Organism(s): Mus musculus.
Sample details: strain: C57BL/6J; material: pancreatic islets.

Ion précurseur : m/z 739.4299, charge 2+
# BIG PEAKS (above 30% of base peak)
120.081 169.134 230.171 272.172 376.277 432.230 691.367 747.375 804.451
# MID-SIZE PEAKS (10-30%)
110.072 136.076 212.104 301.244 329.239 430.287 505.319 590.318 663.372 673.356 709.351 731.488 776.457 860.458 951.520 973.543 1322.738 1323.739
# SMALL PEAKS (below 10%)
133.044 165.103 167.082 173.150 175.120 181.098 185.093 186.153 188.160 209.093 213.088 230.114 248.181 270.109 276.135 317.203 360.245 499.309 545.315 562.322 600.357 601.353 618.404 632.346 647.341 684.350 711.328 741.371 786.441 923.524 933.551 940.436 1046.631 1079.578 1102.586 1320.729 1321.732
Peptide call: (tmt)-SN(deam)LSDLLEK(tmt), probability 0.99
Elemental formula: C59[13C]8H114N12[15N]2O22; Theoretical neutral mass: 1476.8441 Da; Error: +0.8 ppm; Cleavages seen: 8 of 8; Protein match: Protein O-glucosyltransferase 2 (Poglut2, Q9JHP7); Residues: 413-421; Protein's organism: Mus musculus; Residues the ladder does not order: none
Peak assignments: 230.171: whole tag | 317.203: b1 | 376.277: y1 | 432.230: b2 | 505.319: y2 | 545.315: b3 | 618.404: y3 | 632.346: b4 | 731.488: y4 | 747.375: b5 | 860.458: b6 | 933.551: y6 | 973.543: b7 | 1046.631: y7 | 1102.586: b8